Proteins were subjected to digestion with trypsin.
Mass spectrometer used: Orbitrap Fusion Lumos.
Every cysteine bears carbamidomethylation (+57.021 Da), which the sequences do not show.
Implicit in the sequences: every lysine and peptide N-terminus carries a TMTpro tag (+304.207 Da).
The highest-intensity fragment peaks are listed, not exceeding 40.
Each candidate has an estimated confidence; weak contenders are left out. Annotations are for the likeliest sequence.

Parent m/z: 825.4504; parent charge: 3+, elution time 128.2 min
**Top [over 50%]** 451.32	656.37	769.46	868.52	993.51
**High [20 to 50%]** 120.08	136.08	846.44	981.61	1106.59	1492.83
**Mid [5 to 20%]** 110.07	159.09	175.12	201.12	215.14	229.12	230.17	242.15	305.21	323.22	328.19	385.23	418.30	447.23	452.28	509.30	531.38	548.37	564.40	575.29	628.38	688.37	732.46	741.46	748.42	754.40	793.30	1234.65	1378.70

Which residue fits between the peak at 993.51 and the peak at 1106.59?
The interval measures 113.08 and matches leucine or isoleucine (L/I), residue mass 113.08.

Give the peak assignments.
{"175.12": "y1 +R", "447.23": "y4 +GNT", "575.29": "y5 +Q", "688.37": "y6 +L", "846.44": "y8 +GT", "993.51": "y9 +F", "1106.59": "y10 +L", "1234.65": "y12 +GA", "1378.70": "y14 +GS", "452.28": "b1 +F", "509.30": "b2 +G", "656.37": "b3 +F", "769.46": "b4 +I", "868.52": "b5 +V", "981.61": "b6 +I", "628.38": "a3", "741.46": "a4", "201.12": "ID-CO internal", "215.14": "TL internal", "229.12": "ID internal", "242.15": "LQ internal", "328.19": "VID internal", "120.08": "immonium F", "305.21": "intact tag"}

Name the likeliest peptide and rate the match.
1. FGFIVIDGSGALFGTLQGNTR (99%)

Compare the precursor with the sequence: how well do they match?
Error in ppm: +0.2 (calculated m/z 825.4503).